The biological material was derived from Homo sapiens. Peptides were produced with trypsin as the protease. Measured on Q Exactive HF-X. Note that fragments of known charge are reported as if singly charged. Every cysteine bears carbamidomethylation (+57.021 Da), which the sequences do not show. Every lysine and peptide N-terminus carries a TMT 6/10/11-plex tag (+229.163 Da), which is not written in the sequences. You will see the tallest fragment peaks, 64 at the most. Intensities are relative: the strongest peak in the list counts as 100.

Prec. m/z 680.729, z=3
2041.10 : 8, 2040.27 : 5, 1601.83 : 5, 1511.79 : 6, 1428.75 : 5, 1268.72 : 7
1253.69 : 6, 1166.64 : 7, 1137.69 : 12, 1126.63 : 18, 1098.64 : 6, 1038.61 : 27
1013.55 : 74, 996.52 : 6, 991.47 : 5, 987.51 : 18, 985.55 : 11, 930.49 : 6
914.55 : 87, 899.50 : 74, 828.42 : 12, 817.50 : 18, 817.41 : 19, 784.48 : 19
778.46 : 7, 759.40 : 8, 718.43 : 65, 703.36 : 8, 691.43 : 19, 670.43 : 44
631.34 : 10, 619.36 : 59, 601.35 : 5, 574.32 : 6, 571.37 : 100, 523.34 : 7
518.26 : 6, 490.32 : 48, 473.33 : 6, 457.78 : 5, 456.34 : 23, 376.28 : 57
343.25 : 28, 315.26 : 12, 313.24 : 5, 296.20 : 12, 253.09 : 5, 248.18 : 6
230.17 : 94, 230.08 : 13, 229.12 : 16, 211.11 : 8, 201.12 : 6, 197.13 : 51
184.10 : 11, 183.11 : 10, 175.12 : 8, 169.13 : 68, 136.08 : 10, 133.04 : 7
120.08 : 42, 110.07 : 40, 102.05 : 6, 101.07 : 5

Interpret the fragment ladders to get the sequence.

At charge 3+, a precursor m/z of 680.729 gives a neutral mass of 2039.165 Da.

Starting from water plus a proton (19.018), the y series reads from the C-terminus:
y1 376.28: +357.26 = K(+229.16)
y2 490.32: +114.04 = N
y3 619.36: +129.04 = E
y4 718.43: +99.07 = V
y5 817.50: +99.07 = V
y6 914.55: +97.05 = P
Last y ion to whole peptide (MH+): 1125.62 = residues not identified by this step

b ions in order from the N-terminus, measured from a proton (1.007):
b1 343.25: +342.24 = L/I with the terminal +229.16
b2 456.34: +113.09 = L/I
b3 571.37: +115.03 = D
b4 670.43: +99.06 = V
b5 784.48: +114.05 = N
b6 899.50: +115.02 = D
b7 1013.55: +114.05 = N
b8 1126.63: +113.08 = L/I

Calculated mass 2039.167 Da; matched peptide ILDVNDNIPVVENK. Telling L from I takes more than these masses.

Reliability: 99%
Peaks accounted for: 571.37 (b3), 230.17 (intact tag), 914.55 (y6), 1013.55 (b7), 899.50 (b6), 169.13 (internal PV-CO), 718.43 (y4), 619.36 (y3), 376.28 (y1), 197.13 (internal PV), 490.32 (y2), 670.43 (b4), 343.25 (b1), 456.34 (b2), 784.48 (b5), 817.50 (y5), 1126.63 (b8), 229.12 (internal LD), 230.08 (internal ND), 315.26 (a1), 296.20 (internal PVV), 985.55 (a7), 201.12 (internal LD-CO), 102.05 (imm. E), 996.52 (b7-NH3), 1098.64 (a8), 457.78 (y6²⁺), 601.35 (y3-H2O)